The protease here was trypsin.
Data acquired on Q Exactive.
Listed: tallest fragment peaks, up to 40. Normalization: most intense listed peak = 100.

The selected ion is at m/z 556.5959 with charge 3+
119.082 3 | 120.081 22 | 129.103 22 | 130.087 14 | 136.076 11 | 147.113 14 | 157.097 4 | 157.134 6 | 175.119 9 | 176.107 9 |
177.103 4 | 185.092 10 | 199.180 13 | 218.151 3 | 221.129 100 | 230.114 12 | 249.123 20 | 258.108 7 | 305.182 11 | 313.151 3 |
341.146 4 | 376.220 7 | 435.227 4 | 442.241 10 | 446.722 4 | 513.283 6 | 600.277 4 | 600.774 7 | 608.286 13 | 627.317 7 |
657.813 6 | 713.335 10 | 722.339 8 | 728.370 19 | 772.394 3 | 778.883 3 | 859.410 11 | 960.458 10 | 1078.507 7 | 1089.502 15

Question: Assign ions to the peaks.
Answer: 147.113 y1, 218.151 y2, 305.182 y3, 442.241 y4, 513.283 y5, 627.317 y6, 728.370 y7, 859.410 y8, 960.458 y9, 1089.502 y10, 249.123 b2, 129.103 y1-H2O, 130.087 y1-NH3, 600.277 y11-H2O^2, 600.774 y11-NH3^2, 221.129 a2, 230.114 int TQ, 258.108 int QE, 120.081 imm(F)

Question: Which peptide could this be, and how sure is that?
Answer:
  TFTTQETMTNAHSAK, high

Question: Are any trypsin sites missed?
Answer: It has none.